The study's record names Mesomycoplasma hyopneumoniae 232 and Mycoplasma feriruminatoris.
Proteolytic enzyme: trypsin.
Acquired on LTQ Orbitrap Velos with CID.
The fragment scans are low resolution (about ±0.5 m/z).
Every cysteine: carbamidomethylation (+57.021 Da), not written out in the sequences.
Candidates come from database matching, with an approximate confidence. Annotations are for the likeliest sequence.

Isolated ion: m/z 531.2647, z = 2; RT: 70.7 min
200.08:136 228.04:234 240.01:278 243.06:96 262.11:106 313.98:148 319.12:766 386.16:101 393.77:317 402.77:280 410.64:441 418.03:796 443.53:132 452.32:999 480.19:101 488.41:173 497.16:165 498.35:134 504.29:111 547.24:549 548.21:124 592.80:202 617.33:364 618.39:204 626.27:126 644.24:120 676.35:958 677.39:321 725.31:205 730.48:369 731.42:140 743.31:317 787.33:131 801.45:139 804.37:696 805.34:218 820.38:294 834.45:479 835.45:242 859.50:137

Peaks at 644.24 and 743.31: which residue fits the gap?
They sit 99.07 apart, and that matches valine (V) (residue mass 99.07).

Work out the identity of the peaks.
y8++ 452.32; y6+ 676.35; y4+ 418.03; y3+ 319.12; y7+ 804.37; y5+ 547.24; y6+ 13C 677.39; b7+ 743.31; y7++ 402.77; b3-H2O+ 240.01; y7+ 13C 805.34; b7-H2O+ 725.31; b5-H2O+ 497.16; y7-NH3+ 787.33; b6-H2O+ 626.27; y5+ 13C 548.21; b6+ 644.24; y2+ 262.11; b4+ 386.16

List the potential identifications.
GTVQEEVGSR
Assignment confidence: 0.99